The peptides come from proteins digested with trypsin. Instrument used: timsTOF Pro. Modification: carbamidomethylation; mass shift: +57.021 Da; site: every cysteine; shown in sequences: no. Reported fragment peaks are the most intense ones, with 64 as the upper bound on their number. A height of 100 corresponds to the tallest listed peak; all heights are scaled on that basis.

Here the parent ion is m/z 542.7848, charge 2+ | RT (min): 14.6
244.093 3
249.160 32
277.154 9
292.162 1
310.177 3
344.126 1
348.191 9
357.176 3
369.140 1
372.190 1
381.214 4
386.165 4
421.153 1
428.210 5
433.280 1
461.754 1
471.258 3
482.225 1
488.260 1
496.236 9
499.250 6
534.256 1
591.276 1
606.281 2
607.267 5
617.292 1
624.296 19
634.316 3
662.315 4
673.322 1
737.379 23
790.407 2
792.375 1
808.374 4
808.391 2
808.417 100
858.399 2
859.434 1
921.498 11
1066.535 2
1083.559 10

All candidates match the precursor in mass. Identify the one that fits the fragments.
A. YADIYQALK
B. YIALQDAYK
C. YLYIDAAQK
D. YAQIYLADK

Candidate B.

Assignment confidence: 0.99
Fragment annotation: 244.093 = internal QD | 249.160 = a2 | 277.154 = b2 | 292.162 = y2-H2O | 310.177 = y2 | 348.191 = b3 | 357.176 = internal LQD | 381.214 = y3 | 428.210 = internal ALQD | 496.236 = y4 | 606.281 = y5-H2O | 607.267 = y5-NH3 | 624.296 = y5 | 737.379 = y6 | 790.407 = y7-H2O | 808.417 = y7 | 921.498 = y8